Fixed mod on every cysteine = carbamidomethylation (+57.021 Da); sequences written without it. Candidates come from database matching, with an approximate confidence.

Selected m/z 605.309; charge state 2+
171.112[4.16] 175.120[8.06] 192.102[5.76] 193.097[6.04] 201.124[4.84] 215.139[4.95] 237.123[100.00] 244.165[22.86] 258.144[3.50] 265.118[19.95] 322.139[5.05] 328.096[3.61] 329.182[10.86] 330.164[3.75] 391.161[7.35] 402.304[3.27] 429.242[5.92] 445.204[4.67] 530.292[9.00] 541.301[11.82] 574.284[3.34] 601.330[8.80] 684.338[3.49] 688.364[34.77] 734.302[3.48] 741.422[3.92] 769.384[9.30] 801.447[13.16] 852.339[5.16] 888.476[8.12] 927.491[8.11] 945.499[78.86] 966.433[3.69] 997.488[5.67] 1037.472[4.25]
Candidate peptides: {"TYGSLSATGQPK": "almost certain"}
PTMs: none; Explained intensity: 75%; Source protein: Acetylornithine aminotransferase (argD, O66442); Position in protein: 132-143; Precursor neutral mass: 1208.603 Da; Order taken from the database: T1-Y2, G9-Q10, P11-K12
Peak labels:
int. SL	201.124
a2	237.123
y2	244.165
int. GSL	258.144
b2	265.118
b3	322.139
b4-H2O	391.161
y4	429.242
y5	530.292
y6	601.330
y7	688.364
y8	801.447
y9	888.476
y10-H2O	927.491
y10	945.499

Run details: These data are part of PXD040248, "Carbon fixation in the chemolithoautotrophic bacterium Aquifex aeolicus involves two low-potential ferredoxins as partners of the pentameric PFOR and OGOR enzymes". The sample material stems from Aquifex aeolicus. Sample conditions: strain: VF5; material: cells; medium: SME mineral medium with thiosulfate under H2/CO2; time: late exponential phase; extract: total protein extract (5% SDS), S-Trap digestion. The digestion used trypsin. Mass spectrometer Q Exactive, fragmentation HCD.